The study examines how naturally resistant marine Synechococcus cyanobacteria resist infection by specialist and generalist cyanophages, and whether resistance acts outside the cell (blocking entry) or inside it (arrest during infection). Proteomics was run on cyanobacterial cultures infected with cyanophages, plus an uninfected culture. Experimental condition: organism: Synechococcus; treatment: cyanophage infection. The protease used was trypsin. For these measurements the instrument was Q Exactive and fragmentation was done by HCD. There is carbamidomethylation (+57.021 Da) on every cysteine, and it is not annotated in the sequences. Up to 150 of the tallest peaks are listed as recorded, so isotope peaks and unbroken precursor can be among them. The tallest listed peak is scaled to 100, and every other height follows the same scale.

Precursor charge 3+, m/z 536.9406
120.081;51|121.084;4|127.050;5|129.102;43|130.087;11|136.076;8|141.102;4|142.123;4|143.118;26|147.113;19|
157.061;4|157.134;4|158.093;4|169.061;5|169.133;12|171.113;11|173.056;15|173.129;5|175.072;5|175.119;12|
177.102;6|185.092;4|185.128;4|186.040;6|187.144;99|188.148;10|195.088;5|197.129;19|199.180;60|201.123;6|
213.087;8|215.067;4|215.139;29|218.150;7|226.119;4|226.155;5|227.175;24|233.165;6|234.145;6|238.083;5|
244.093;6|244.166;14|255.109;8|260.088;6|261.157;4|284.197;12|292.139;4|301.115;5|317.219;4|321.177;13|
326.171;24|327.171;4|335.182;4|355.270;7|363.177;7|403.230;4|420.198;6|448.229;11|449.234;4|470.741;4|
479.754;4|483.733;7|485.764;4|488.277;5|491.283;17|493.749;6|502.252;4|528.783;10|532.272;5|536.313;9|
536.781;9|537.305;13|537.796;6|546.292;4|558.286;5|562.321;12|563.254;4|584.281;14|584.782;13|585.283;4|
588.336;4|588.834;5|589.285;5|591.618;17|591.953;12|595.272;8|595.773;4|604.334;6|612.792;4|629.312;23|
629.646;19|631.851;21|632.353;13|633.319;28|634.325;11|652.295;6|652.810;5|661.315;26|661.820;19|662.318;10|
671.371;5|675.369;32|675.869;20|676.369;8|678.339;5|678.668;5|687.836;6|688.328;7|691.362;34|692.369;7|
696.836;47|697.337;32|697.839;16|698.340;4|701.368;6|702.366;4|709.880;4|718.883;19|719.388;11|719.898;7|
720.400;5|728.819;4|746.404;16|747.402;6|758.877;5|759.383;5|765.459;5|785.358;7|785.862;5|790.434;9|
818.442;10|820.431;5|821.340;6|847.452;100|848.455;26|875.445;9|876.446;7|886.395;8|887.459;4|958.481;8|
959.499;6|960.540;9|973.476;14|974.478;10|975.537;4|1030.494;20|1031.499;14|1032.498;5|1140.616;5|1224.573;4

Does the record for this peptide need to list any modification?
Yes. On the peptide: deamidation on N2.

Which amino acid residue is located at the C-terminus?
Lysine, i.e. K.

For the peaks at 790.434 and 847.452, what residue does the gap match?
With a residue mass of 57.021, glycine (G) matches the gap of 57.018.

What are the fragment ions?
* 129.102 = y1-H2O+
* 130.087 = y1-NH3+
* 147.113 = y1+
* 173.056 = b2+
* 234.145 = y2+
* 260.088 = b3+
* 321.177 = y3+
* 488.277 = y10++
* 491.283 = y5+
* 562.321 = y6+
* 588.336 = y12++
* 588.834 = y12++ M+1
* 631.851 = y13++
* 632.353 = y13++ M+1
* 675.369 = y14++
* 675.869 = y14++ M+1
* 676.369 = y14++ M+2
* 709.880 = y15-H2O++
* 718.883 = y15++
* 719.388 = y15++ M+1
* 790.434 = y8+
* 847.452 = y9+
* 848.455 = y9+ M+1

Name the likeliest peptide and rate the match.
GN(+0.98)SSSSLKGDLAGISSK
Reliability: firm, 98%

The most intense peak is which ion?
The m/z 847.452 peak is y9+, meaning the last 9 residues (GDLAGISSK), charge 1+.

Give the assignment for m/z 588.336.
The signal at m/z 588.336 is annotated y12++: the last 12 residues (SLKGDLAGISSK), charge 2+.